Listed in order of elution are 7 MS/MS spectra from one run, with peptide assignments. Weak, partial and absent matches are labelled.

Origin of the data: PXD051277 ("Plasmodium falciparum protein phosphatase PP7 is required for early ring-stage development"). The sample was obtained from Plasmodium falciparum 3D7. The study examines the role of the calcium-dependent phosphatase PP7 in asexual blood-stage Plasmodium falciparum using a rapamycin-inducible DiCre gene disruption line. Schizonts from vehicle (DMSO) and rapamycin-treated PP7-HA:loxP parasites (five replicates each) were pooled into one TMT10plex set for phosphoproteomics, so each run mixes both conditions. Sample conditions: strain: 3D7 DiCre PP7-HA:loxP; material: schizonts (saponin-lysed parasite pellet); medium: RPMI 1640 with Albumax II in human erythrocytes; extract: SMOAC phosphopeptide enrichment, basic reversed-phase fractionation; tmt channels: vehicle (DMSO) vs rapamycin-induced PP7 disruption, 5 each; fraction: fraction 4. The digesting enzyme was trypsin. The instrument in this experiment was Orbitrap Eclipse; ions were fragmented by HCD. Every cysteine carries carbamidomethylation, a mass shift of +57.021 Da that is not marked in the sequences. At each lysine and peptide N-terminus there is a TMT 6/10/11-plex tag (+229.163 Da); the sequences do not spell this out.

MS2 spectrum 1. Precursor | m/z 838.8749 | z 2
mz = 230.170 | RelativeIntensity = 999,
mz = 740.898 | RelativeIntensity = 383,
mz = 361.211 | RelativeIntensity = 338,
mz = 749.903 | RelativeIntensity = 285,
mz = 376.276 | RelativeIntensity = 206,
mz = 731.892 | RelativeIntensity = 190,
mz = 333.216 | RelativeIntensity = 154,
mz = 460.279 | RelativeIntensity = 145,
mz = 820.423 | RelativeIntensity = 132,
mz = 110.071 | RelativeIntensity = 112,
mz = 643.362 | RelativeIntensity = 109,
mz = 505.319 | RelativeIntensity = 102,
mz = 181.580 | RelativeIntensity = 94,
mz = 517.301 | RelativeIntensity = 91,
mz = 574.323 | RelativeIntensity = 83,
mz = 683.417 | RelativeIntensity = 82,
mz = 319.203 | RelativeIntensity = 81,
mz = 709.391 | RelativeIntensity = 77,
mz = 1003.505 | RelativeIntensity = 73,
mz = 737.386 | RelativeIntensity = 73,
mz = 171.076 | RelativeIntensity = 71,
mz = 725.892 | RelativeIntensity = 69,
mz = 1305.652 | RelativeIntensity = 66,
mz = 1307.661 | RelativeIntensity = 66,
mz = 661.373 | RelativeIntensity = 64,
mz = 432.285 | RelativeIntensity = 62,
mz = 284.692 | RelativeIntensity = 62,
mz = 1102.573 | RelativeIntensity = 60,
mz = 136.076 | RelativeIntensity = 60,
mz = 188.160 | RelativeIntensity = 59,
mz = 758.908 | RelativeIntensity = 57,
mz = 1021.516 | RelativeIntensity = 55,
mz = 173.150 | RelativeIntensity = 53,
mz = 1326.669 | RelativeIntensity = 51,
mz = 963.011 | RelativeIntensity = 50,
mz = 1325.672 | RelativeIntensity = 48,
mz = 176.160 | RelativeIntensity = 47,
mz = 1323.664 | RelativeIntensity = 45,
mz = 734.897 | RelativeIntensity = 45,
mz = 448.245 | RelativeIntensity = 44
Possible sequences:
1. MVGGYT[+79.9663]SS[+79.9663]EK | 60%
2. MVGGYT[+79.9663]S[+79.9663]SEK | 40%
Annotated peaks under the best match:
  136.076 imm(Y)
  230.170 cleaved tag
  333.216 a1
  361.211 b1
  376.276 y1
  432.285 a2
  460.279 b2
  505.319 y2
  517.301 b3
  574.323 b4
  661.373 y4-H3PO4
  709.391 a5
  737.386 b5
  820.423 b6-H3PO4

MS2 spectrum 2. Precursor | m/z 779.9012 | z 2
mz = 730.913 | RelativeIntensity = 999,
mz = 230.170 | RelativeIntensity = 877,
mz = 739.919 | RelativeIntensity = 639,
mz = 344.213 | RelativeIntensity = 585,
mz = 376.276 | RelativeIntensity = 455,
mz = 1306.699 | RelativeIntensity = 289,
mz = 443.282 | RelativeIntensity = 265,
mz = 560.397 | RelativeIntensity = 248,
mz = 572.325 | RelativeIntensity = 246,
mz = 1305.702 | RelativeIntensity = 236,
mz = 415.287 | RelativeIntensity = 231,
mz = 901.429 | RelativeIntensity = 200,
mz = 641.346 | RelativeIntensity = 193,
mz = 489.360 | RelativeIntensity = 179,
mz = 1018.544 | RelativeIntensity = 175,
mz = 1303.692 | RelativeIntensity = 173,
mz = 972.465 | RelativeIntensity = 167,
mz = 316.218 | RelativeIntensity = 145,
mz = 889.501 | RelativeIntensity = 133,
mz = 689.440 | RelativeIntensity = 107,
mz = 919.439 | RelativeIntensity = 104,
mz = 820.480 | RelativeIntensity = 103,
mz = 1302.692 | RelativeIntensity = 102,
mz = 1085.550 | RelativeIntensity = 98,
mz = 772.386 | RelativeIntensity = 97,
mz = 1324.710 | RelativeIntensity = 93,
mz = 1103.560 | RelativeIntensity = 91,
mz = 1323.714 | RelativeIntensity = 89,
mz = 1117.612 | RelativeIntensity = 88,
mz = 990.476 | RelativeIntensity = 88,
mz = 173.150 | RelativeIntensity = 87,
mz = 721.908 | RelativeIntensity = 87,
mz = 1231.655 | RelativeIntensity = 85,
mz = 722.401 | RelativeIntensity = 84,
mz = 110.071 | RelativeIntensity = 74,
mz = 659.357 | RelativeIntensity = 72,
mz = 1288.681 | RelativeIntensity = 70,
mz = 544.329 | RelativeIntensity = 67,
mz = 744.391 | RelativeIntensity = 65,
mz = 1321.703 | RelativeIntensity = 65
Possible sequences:
1. NVES[+79.9663]MEALK | 99%
Annotated peaks:
  230.170 cleaved tag
  316.218 a1
  344.213 b1
  376.276 y1
  415.287 a2
  443.282 b2
  489.360 y2
  544.329 a3
  560.397 y3
  572.325 b3
  641.346 b4-H3PO4
  689.440 y4
  730.913 prec-H3PO4(2+)
  772.386 b5-H3PO4
  820.480 y5
  889.501 y6-H3PO4
  901.429 b6-H3PO4
  972.465 b7-H3PO4
  1018.544 y7-H3PO4
  1085.550 b8-H3PO4
  1117.612 y8-H3PO4

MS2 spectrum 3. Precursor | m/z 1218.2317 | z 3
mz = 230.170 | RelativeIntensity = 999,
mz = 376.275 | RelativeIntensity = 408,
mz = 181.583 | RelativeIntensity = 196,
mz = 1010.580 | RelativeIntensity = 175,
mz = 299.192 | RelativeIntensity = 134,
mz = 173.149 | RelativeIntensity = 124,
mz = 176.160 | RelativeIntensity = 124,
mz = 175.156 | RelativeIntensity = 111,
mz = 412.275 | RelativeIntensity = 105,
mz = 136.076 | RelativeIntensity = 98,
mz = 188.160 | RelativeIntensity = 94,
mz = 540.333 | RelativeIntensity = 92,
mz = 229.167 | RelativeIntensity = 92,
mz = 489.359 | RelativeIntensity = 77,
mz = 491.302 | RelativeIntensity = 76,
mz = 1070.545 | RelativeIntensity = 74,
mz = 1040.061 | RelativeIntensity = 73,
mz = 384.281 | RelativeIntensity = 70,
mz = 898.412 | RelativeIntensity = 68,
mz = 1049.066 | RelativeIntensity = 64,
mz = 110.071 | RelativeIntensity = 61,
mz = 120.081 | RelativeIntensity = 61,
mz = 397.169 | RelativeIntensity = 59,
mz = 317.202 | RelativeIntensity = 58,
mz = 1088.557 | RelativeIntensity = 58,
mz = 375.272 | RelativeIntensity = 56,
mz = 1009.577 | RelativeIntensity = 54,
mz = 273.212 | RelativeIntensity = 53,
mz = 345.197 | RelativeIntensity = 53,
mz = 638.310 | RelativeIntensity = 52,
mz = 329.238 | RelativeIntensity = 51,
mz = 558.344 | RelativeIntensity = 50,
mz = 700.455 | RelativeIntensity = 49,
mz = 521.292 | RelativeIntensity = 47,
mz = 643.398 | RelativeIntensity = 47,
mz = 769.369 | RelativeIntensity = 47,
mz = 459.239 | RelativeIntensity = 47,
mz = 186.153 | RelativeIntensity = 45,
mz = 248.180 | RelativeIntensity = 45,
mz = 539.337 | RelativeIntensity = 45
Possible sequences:
1. DGFGYEYS[+79.9663]ELADSMTDEEIDKEVDK | 25%
2. DGFGYEY[+79.9663]SELADSMTDEEIDKEVDK | 15%
3. DGFGYEYSELADS[+79.9663]MTDEEIDKEVDK | 10%
4. DGFGYEYSELADSMT[+79.9663]DEEIDKEVDK | 5%
5. other | 45%
Annotated peaks under the best match:
  120.081 imm(F)
  136.076 imm(Y)
  230.170 cleaved tag
  317.202 a1
  345.197 b1
  376.275 y1
  491.302 y2
  521.292 a3
  769.369 b5
  898.412 b6

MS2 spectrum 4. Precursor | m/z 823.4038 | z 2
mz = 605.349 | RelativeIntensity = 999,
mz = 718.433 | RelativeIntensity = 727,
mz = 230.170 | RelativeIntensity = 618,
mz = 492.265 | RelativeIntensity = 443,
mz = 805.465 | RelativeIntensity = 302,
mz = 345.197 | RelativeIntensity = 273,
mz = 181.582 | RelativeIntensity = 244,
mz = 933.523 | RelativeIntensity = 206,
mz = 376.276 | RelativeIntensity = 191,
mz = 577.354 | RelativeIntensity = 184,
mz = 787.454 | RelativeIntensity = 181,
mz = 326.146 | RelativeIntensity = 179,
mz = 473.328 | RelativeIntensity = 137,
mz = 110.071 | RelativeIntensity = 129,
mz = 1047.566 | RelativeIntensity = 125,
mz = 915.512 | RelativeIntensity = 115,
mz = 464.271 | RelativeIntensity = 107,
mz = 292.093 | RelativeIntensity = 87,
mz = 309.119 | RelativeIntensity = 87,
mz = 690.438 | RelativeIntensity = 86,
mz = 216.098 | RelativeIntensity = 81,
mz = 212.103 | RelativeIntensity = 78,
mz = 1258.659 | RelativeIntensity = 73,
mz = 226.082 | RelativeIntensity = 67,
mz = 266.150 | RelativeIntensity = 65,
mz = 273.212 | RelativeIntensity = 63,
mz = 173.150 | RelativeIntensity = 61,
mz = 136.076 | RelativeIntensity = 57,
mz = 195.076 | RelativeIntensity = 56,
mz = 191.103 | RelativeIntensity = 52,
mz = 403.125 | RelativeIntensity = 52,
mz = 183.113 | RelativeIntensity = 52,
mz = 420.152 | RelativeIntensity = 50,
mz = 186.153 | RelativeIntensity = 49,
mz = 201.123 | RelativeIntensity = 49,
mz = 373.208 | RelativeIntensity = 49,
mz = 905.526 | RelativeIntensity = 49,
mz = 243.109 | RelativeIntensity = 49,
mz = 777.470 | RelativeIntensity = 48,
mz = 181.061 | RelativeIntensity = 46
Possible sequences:
1. DFLLSQNQT[+79.9663]VTA | 95%
Annotated peaks:
  183.113 int LS-H2O
  191.103 y2
  201.123 int LS
  216.098 int SQ
  230.170 cleaved tag
  243.109 int QN
  345.197 b1
  373.208 y4-H3PO4
  464.271 a2
  492.265 b2
  577.354 a3
  605.349 b3
  690.438 a4
  718.433 b4
  777.470 a5
  787.454 b5-H2O
  805.465 b5
  905.526 a6
  915.512 b6-H2O
  933.523 b6
  1047.566 b7
  1258.659 b9-H3PO4

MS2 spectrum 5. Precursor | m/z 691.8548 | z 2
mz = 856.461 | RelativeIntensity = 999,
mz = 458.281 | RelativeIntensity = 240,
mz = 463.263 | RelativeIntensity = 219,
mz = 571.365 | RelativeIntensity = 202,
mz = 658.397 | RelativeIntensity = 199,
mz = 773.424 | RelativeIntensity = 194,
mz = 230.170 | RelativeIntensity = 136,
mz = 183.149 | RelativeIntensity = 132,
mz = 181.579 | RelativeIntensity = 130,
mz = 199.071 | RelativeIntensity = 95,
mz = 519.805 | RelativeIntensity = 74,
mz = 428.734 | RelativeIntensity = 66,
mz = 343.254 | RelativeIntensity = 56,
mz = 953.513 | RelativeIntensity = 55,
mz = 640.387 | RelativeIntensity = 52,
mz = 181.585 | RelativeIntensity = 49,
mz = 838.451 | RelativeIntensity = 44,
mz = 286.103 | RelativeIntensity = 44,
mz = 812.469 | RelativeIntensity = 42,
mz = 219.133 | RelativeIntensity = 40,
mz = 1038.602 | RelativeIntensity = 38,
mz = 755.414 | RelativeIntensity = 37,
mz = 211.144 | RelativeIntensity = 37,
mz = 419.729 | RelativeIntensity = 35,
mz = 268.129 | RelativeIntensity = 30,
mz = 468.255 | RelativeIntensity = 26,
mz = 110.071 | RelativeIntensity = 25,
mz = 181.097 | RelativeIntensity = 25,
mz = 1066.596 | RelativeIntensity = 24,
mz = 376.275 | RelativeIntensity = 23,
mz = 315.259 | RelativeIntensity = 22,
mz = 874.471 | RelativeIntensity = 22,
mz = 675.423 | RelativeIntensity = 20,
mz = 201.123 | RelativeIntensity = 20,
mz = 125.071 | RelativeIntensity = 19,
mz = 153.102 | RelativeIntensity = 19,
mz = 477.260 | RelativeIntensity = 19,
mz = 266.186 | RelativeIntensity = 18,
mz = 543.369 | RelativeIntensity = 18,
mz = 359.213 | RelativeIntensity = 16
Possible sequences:
1. IDLSDT[+79.9663]PLLS | 99%
Annotated peaks:
  183.149 int PL-CO
  201.123 y2-H2O
  211.144 int PL
  219.133 y2
  230.170 cleaved tag
  315.259 a1
  343.254 b1
  458.281 b2
  543.369 a3
  571.365 b3
  640.387 b4-H2O
  658.397 b4
  755.414 b5-H2O
  773.424 b5
  856.461 b6-H3PO4
  953.513 b7-H3PO4
  1066.596 b8-H3PO4

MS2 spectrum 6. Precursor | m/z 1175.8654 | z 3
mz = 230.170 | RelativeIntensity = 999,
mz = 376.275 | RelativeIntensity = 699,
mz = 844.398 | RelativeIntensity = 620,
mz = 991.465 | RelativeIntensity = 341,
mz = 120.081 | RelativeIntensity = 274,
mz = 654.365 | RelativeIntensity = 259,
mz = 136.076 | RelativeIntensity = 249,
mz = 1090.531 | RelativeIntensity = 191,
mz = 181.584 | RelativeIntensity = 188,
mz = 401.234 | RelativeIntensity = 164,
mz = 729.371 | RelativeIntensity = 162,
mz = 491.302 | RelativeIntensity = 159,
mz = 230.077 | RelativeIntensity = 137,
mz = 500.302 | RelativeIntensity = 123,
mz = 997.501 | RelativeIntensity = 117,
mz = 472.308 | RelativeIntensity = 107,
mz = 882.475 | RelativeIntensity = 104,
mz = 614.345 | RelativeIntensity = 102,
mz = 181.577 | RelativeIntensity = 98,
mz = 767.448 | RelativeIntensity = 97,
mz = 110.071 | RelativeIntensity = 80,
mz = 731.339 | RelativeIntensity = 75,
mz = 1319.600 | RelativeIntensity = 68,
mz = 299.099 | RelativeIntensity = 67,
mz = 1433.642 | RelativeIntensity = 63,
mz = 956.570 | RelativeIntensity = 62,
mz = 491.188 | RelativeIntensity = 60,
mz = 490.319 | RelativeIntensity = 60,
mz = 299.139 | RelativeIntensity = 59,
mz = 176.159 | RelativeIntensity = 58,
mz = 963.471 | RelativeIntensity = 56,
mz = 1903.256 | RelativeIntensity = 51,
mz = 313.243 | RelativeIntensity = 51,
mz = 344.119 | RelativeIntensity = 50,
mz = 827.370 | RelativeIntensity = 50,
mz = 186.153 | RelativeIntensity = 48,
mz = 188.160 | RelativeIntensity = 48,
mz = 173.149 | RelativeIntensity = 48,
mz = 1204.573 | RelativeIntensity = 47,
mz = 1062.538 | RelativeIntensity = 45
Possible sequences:
1. GNVNDDFVNDNFIYYDS[+79.9663]NIDDIYDK | 50%
2. GNVNDDFVNDNFIYY[+79.9663]DSNIDDIYDK | 25%
3. GNVNDDFVNDNFIY[+79.9663]YDSNIDDIYDK | 25%
Annotated peaks under the best match:
  120.081 imm(F)
  136.076 imm(Y)
  230.077 int ND
  230.170 cleaved tag
  344.119 int NDN
  376.275 y1
  401.234 b2
  472.308 a3
  491.188 int NDNF
  491.302 y2
  500.302 b3
  614.345 b4
  654.365 y3
  729.371 b5
  767.448 y4
  827.370 b6-NH3
  844.398 b6
  882.475 y5
  963.471 a7
  991.465 b7
  997.501 y6
  1062.538 a8
  1090.531 b8
  1204.573 b9
  1319.600 b10
  1433.642 b11

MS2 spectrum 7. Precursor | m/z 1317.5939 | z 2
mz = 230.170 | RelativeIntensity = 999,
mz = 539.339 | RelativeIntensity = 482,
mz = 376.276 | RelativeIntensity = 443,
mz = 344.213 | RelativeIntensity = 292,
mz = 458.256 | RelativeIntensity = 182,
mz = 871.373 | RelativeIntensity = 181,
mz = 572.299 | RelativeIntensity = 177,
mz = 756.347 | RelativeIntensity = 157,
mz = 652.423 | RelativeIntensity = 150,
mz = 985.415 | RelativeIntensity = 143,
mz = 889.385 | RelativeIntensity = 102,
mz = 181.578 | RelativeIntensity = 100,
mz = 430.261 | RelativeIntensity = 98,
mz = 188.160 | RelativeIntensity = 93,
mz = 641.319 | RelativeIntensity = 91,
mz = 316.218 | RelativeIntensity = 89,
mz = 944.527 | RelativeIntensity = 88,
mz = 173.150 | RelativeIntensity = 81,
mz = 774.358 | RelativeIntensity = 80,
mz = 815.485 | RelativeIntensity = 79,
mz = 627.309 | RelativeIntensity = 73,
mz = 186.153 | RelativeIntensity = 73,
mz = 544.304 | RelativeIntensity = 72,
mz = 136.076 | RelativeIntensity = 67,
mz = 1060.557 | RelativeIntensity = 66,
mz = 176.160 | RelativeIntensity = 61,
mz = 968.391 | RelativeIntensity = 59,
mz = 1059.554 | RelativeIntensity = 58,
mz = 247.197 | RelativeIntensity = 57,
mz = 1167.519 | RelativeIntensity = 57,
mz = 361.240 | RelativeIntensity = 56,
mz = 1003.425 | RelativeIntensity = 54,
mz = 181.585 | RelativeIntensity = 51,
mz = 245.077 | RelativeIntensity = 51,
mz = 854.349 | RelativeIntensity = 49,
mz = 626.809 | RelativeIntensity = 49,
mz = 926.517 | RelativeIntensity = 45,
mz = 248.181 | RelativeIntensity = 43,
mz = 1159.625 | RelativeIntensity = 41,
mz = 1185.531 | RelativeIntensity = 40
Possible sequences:
1. NNNS[+79.9663]DDNIS[+79.9663]IVDEYIYK | 99%
Annotated peaks:
  136.076 imm(Y)
  230.170 cleaved tag
  245.077 int DE
  316.218 a1
  344.213 b1
  376.276 y1
  430.261 a2
  458.256 b2
  539.339 y2
  544.304 a3
  572.299 b3
  641.319 b4-H3PO4
  652.423 y3
  756.347 b5-H3PO4
  815.485 y4
  871.373 b6-H3PO4
  926.517 y5-H2O
  944.527 y5
  985.415 b7-H3PO4
  1059.554 y6
  1060.557 y6 M+1